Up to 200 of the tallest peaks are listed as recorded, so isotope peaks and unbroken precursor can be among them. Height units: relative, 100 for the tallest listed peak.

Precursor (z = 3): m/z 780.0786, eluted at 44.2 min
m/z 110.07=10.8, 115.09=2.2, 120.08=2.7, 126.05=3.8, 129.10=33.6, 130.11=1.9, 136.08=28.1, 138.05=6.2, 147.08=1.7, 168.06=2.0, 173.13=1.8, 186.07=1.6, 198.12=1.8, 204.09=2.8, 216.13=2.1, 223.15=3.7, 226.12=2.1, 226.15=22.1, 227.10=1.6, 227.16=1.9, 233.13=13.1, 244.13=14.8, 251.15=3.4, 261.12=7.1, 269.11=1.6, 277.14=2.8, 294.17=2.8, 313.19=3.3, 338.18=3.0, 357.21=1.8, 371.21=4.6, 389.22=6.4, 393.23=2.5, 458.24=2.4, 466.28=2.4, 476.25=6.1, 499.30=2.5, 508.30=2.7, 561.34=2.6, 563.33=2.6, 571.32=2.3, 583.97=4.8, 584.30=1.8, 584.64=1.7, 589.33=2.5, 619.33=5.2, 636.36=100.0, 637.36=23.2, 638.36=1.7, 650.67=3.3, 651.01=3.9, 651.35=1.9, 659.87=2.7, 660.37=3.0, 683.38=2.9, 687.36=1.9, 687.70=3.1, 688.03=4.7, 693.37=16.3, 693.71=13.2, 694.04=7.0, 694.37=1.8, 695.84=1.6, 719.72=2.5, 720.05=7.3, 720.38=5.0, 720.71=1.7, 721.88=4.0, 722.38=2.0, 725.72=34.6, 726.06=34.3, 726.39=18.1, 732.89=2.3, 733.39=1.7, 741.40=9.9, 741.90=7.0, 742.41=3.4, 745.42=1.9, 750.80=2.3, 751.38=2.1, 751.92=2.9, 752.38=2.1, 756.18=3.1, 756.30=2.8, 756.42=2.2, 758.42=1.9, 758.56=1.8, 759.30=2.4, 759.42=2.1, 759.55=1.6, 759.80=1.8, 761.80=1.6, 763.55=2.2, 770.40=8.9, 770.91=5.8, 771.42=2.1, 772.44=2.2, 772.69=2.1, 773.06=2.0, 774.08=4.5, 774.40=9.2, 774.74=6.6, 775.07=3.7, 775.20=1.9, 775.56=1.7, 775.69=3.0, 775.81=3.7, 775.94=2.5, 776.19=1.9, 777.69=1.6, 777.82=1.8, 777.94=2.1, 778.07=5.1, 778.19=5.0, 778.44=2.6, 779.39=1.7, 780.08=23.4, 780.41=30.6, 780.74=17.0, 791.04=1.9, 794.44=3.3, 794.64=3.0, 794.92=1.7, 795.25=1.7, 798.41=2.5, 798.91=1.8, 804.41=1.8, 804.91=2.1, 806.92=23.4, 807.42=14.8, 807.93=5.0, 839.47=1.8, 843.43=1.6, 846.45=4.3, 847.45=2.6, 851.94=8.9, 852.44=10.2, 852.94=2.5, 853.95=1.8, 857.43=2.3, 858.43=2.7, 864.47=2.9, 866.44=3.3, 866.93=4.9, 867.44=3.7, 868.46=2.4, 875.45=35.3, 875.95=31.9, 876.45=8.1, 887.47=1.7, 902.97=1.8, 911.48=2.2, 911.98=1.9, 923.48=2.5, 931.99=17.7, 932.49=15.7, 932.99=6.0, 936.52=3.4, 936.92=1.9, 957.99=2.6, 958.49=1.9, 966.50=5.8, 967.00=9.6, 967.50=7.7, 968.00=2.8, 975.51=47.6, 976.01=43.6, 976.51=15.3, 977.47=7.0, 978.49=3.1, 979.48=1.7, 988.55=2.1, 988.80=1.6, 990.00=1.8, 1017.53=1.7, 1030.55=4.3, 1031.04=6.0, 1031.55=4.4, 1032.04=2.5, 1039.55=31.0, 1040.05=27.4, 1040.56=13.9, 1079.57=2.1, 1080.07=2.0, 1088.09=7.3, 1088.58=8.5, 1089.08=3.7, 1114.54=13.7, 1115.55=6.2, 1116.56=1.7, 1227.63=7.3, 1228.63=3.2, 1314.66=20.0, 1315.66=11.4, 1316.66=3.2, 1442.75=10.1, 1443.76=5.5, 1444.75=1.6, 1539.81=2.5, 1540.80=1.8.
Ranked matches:
1. YPKSLHMYANRLLDHRVPQ (99%)
Modifications: none
Elemental formula: C105H164N32O27S
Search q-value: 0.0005
Protein: Apolipoprotein B-100 (APOB, P04114)
Taxon: Homo sapiens
Observed mass: 2337.214 Da
Interpreted peaks: 110.07 [immonium H], 136.08 [immonium Y], 147.08 [y1], 198.12 [int(KS-18)], 216.13 [int(KS)], 223.15 [int(LH-28)], 226.12 [y2-18], 226.15 [int(PK)], 227.10 [y2-17], 227.16 [int(PK) 13C], 233.13 [a2], 244.13 [y2], 251.15 [int(LH)], 261.12 [b2], 269.11 [int(HM)], 294.17 [int(HR)], 313.19 [int(PKS)], 338.18 [int(SLH)], 371.21 [b3-18], 389.22 [b3], 393.23 [int(HRV)], 458.24 [b4-18], 466.28 [int(KSLH)], 476.25 [b4], 499.30 [y4], 561.34 [a5], 563.33 [int(PKSLH)], 571.32 [b5-18], 589.33 [b5], 619.33 [y5-17], 636.36 [y5], 637.36 [y5 13C], 638.36 [y5 13C2], 650.67 [y16^3], 651.01 [y16^3 13C], 651.35 [y16^3 13C2], 659.87 [y11^2], 660.37 [y11^2 13C], 693.37 [y17^3], 693.71 [y17^3 13C], 694.04 [y17^3 13C2], 694.37 [int(PKSLHM)], 725.72 [y18^3], 726.06 [y18^3 13C], 726.39 [y18^3 13C2], 732.89 [y12-17^2], 733.39 [y12-17^2 13C], 741.40 [y12^2], 741.90 [y12^2 13C], 742.41 [y12^2 13C2], 751.38 [y6], 774.08 [p-18^3], 774.40 [p-17^3], 774.74 [p-17^3 13C], 775.07 [p-17^3 13C2], 780.08 [p^3], 780.41 [p^3 13C], 780.74 [p^3 13C2], 798.41 [y13-17^2], 798.91 [y13-17^2 13C], 806.92 [y13^2], 807.42 [y13^2 13C], 807.93 [y13^2 13C2], 851.94 [b14^2], 852.44 [b14^2 13C], 852.94 [b14^2 13C2], 857.43 [b7], 864.47 [y7], 866.44 [y14-18^2], 866.93 [y14-17^2], 867.44 [y14-17^2 13C], 875.45 [y14^2], 875.95 [y14^2 13C], 876.45 [y14^2 13C2], 923.48 [y15-17^2], 931.99 [y15^2], 932.49 [y15^2 13C], 932.99 [y15^2 13C2], 966.50 [y16-18^2], 967.00 [y16-17^2], 967.50 [y16-17^2 13C], 968.00 [y16-17^2 13C2], 975.51 [y16^2], 976.01 [y16^2 13C], 976.51 [y16^2 13C2], 990.00 [b16-17^2], 1030.55 [y17-18^2], 1031.04 [y17-17^2], 1031.55 [y17-17^2 13C], 1032.04 [y17-17^2 13C2], 1039.55 [y17^2], 1040.05 [y17^2 13C], 1040.56 [y17^2 13C2], 1079.57 [y18-17^2], 1080.07 [y18-17^2 13C], 1088.09 [y18^2], 1088.58 [y18^2 13C], 1089.08 [y18^2 13C2]

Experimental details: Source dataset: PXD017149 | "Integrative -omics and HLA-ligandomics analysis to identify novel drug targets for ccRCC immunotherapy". The sample is from Homo sapiens. HLA class I (W6/32) and class II (Tü39, L243) peptide complexes immunoaffinity purified from tissue; peptides analysed by reversed-phase nanoLC-MS/MS on LTQ Orbitrap, five technical replicates per sample; Proteome Discoverer search, unspecific cleavage, 5% FDR. The sample: material: tumor tissue; clinical group: clear cell renal cell carcinoma; extract: HLA class II peptides (Tü39 and L243 immunoprecipitation). Protease digestion: not performed. How were the spectra acquired? On LTQ Orbitrap, using HCD.